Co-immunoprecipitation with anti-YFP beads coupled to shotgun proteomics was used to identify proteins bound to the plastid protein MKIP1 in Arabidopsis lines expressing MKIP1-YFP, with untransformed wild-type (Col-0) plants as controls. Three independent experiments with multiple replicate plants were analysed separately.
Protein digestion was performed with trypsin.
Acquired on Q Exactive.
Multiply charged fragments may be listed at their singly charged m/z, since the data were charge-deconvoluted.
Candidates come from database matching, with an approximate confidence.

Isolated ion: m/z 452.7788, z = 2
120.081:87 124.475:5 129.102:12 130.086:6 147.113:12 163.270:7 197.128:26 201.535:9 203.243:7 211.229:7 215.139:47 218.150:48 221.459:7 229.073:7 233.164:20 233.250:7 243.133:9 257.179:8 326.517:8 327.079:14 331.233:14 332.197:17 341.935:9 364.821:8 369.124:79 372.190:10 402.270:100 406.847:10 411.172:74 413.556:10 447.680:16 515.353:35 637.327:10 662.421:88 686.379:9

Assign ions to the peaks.
120.08 -> F immonium | 129.10 -> y1-H2O | 130.09 -> y1-NH3 | 147.11 -> y1 | 215.14 -> a2 | 218.15 -> y2 | 243.13 -> b2 | 331.23 -> y3 | 332.20 -> int. FLA | 372.19 -> b3-H2O | 402.27 -> y4 | 515.35 -> y5 | 662.42 -> y6

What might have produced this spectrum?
{"ELFLAIAK": "very strong, 99%"}

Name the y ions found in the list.
y1, y2, y3, y4, y5 and y6.

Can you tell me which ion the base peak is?
At m/z 402.270 the ion is y4, which denotes the last 4 residues (AIAK), charge 1+.

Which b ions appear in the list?
b2.

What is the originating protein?
Eukaryotic translation initiation factor 3 subunit M (AT9943_LOCUS19229, A0A7G2F7U5), residues 188 to 195 (other genes whose proteins hold it: 2).